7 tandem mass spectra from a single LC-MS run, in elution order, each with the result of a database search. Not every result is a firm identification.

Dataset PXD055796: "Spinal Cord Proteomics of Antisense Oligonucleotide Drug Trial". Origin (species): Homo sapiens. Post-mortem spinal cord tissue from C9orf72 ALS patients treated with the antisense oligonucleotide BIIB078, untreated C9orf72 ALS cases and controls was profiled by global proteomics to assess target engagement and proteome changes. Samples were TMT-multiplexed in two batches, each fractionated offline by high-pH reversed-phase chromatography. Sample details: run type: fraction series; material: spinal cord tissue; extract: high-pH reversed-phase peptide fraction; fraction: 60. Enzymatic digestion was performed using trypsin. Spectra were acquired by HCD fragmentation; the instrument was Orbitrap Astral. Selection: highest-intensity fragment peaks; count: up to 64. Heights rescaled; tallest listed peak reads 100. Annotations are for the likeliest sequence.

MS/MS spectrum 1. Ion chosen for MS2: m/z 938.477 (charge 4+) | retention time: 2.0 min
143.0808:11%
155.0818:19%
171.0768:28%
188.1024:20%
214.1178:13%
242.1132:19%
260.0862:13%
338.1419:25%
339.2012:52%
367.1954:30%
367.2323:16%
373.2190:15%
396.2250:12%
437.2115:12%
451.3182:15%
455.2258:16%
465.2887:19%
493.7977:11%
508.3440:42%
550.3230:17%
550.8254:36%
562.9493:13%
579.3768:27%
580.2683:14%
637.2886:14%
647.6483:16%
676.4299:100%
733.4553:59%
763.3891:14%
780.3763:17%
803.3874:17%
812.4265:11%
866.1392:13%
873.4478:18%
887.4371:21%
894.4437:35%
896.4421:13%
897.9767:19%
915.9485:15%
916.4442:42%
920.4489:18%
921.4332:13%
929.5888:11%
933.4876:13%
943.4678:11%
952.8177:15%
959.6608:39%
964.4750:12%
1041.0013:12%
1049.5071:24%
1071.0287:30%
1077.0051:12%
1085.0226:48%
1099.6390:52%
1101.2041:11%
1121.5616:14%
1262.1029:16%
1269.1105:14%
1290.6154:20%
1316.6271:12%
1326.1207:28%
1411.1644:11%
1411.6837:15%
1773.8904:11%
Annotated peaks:
m/z 242.1132: internal GSP
m/z 260.0862: b3
m/z 367.2323: y5^2
m/z 451.3182: y1
m/z 465.2887: y7^2
m/z 493.7977: y8^2
m/z 508.3440: y2
m/z 579.3768: y3
m/z 676.4299: y4
m/z 733.4553: y5
m/z 929.5888: y7
m/z 943.4678: b8-17
m/z 1326.1207: b27-17^2
m/z 1411.6837: b29^2
Assignment: DGSPGGK[TMTpro]GDRGENGSPGAPGAPGHPGPPGPVGPAGK[TMTpro] 60%

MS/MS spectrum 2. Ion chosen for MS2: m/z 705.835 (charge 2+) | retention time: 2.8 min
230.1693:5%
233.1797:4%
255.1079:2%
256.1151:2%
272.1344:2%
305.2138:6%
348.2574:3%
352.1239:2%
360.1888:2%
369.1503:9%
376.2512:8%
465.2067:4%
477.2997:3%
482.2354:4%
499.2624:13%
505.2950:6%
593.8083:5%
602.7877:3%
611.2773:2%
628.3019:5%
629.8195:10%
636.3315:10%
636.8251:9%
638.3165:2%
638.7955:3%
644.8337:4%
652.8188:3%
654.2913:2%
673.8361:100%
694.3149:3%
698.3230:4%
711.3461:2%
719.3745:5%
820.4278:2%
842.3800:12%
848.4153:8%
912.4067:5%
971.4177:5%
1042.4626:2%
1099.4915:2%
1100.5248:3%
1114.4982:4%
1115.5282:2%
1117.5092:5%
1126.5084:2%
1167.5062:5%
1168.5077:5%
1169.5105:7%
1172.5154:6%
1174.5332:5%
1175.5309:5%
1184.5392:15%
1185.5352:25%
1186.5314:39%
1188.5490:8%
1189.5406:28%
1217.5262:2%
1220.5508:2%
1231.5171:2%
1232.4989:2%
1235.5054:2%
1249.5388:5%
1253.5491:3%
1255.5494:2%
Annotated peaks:
m/z 255.1079: y2-17
m/z 272.1344: y2
m/z 305.2138: tag ion
m/z 348.2574: a1
m/z 369.1503: y3-17
m/z 376.2512: b1
m/z 477.2997: a2
m/z 482.2354: y4-17
m/z 499.2624: y4
m/z 505.2950: b2
m/z 611.2773: y5-17
m/z 628.3019: y5
m/z 636.3315: b3
m/z 673.8361: parent-64^2
m/z 719.3745: b4-64
m/z 842.3800: y7-64
m/z 848.4153: b5-64
m/z 912.4067: b5
m/z 971.4177: y8-64
Assignment: [TMTpro]-AEMM[Oxidation]ELND[Dehydrated]R 80%

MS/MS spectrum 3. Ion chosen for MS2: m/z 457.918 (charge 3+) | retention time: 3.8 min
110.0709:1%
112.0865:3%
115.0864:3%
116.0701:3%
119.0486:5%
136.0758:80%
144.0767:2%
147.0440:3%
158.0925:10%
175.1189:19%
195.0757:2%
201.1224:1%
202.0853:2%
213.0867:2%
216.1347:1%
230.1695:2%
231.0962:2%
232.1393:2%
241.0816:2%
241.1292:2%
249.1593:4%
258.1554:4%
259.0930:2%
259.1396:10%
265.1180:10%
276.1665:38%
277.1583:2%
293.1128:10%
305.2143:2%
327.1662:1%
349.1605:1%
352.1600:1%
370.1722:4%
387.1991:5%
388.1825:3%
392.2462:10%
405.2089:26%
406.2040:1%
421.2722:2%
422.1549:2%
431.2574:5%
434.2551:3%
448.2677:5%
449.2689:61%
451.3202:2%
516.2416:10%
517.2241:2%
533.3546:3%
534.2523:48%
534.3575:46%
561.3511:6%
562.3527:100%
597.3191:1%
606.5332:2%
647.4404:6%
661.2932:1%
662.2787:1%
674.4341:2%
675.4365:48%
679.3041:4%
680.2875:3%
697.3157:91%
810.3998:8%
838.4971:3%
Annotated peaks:
m/z 112.0865: imm(R-17)
m/z 136.0758: imm(Y)
m/z 158.0925: y1-17
m/z 175.1189: y1
m/z 213.0867: internal ET-18
m/z 231.0962: internal ET
m/z 241.0816: internal EE-18
m/z 258.1554: y2-18
m/z 259.0930: internal EE
m/z 259.1396: y2-17
m/z 265.1180: internal YE-28
m/z 276.1665: y2
m/z 293.1128: internal YE
m/z 305.2143: tag ion
m/z 349.1605: y5^2
m/z 387.1991: y3-18
m/z 388.1825: y3-17
m/z 392.2462: b1
m/z 405.2089: y3
m/z 421.2722: a2
m/z 422.1549: internal YEE
m/z 431.2574: b2-18
m/z 449.2689: b2
m/z 516.2416: y4-18
m/z 517.2241: y4-17
m/z 534.2523: y4
m/z 534.3575: a3
m/z 562.3527: b3
m/z 647.4404: a4
m/z 675.4365: b4
m/z 679.3041: y5-18
m/z 680.2875: y5-17
m/z 697.3157: y5
m/z 810.3998: y6
m/z 838.4971: b5
Assignment: [TMTpro]-SGLIYEETR 99%

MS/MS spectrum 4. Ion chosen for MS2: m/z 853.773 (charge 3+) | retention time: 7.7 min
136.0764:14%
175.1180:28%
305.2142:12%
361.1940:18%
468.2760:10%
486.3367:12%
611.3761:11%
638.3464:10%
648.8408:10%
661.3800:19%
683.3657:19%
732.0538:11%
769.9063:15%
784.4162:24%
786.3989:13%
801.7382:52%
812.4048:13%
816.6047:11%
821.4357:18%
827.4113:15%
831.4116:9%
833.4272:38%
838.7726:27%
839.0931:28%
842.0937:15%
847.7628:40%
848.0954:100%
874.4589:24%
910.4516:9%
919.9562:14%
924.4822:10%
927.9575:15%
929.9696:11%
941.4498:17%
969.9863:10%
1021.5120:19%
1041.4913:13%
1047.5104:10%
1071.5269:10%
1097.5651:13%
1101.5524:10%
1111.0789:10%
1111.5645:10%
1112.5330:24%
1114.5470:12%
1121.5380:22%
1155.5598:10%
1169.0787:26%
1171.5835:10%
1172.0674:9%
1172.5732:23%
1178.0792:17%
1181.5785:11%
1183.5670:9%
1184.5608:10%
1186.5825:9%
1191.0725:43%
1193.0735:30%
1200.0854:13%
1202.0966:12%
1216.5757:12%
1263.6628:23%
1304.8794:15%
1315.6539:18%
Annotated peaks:
m/z 136.0764: imm(Y)
m/z 175.1180: y1
m/z 305.2142: tag ion
m/z 648.8408: b8^2
m/z 661.3800: b3
m/z 769.9063: b10^2
m/z 812.4048: b4
m/z 821.4357: y7
m/z 847.7628: parent-18^3
m/z 848.0954: parent-17^3
m/z 874.4589: y15^2
m/z 941.4498: y16-17^2
m/z 1021.5120: y9
m/z 1071.5269: y18^2
m/z 1111.5645: b17^2
Assignment: [TMTpro]-LQDETNLRLEAENNLAAYR with a sodium ion in place of a proton (+21.982 Da) (unlocalised) 40%

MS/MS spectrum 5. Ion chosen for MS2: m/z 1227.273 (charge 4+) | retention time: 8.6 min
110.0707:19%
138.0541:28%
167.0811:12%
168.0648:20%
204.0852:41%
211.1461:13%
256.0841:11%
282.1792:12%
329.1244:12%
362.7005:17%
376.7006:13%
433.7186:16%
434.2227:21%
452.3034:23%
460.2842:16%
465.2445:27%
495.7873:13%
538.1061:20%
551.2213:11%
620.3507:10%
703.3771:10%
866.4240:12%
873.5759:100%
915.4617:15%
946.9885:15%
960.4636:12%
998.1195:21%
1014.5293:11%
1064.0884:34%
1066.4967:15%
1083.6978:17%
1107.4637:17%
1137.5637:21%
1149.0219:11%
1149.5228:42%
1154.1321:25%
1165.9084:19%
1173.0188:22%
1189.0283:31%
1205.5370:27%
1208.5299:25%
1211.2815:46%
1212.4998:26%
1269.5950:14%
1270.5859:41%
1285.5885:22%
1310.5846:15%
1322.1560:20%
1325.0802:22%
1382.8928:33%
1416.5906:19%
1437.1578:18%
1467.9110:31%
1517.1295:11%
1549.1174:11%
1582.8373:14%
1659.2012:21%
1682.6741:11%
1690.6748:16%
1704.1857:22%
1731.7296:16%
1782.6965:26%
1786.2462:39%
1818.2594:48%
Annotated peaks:
m/z 110.0707: imm(H)
m/z 465.2445: b1
m/z 495.7873: y9^2
m/z 866.4240: b5
m/z 1107.4637: b16^2
m/z 1212.4998: y31^3
m/z 1270.5859: b8
m/z 1690.6748: y28^2
m/z 1786.2462: y31-64^2
m/z 1818.2594: y31^2
Assignment: [TMTpro]-C[Carbamidomethyl]VSTNMC[Carbamidomethyl]IPASFHC[Carbamidomethyl]DEESDC[Carbamidomethyl]PDRSDEFGC[Carbamidomethyl]M[Oxidation]PPQVVTPPR with an M+1 precursor 20%; or [TMTpro]-C[Carbamidomethyl]VSTNMC[Carbamidomethyl]IP[Oxidation]ASFHC[Carbamidomethyl]DEESDC[Carbamidomethyl]PDRSDEFGC[Carbamidomethyl]MPPQVVTPPR with an M+1 precursor 20%

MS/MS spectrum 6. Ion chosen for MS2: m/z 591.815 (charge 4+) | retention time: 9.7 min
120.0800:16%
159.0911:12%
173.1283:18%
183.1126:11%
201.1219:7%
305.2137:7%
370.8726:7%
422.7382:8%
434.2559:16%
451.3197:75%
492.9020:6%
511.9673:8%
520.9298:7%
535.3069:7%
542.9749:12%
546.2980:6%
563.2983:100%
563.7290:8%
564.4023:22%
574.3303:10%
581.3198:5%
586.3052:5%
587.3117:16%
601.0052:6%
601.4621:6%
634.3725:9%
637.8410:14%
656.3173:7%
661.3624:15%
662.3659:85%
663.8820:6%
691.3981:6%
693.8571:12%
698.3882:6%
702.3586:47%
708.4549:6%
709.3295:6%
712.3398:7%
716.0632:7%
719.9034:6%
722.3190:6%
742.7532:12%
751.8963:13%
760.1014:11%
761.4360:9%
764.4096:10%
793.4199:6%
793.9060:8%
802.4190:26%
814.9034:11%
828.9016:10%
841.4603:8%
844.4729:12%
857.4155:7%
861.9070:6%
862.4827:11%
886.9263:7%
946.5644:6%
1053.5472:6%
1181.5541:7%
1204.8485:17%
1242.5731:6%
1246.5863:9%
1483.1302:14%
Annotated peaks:
m/z 159.0911: imm(W)
m/z 173.1283: internal VT-28
m/z 183.1126: internal VT-18
m/z 201.1219: internal VT
m/z 305.2137: tag ion
m/z 434.2559: b1
m/z 451.3197: y1
m/z 535.3069: a2
m/z 563.2983: b2
m/z 564.4023: y2
m/z 587.3117: y7^2
m/z 634.3725: a3
m/z 637.8410: y8^2
m/z 662.3659: b3
m/z 702.3586: y9^2
m/z 708.4549: y4
m/z 751.8963: y10^2
m/z 761.4360: b4
m/z 793.9060: y11-17^2
m/z 802.4190: y11^2
m/z 844.4729: b5-18
m/z 862.4827: b5
Assignment: [TMTpro]-EEVVTVETWQEGSLK[TMTpro] with a sodium ion in place of a proton (+21.982 Da); the site is not settled 90%

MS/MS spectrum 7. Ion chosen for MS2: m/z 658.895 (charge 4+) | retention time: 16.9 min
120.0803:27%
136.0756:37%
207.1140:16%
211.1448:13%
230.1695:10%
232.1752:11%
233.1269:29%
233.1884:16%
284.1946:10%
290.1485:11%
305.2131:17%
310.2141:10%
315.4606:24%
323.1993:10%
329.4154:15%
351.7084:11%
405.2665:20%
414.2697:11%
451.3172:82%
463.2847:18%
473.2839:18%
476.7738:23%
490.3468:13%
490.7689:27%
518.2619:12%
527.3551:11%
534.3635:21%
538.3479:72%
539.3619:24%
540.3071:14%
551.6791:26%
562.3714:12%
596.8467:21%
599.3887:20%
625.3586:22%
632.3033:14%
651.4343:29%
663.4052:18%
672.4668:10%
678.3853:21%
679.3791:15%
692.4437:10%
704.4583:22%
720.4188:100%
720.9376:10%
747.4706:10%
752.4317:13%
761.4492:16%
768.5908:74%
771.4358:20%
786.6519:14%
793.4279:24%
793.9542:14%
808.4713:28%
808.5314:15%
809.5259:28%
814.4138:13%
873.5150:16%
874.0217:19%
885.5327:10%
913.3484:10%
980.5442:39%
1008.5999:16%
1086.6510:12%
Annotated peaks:
m/z 136.0756: imm(Y)
m/z 284.1946: internal GLI
m/z 305.2131: tag ion
m/z 451.3172: y1
m/z 463.2847: b2
m/z 534.3635: a3
m/z 538.3479: y2
m/z 651.4343: y3
m/z 663.4052: b4
m/z 704.4583: y4-18
m/z 720.4188: b5
m/z 885.5327: y5
m/z 980.5442: b7
Assignment: [TMTpro]-TGVTGPYVLGTGLILYALSK[TMTpro] with an M+1 precursor 90%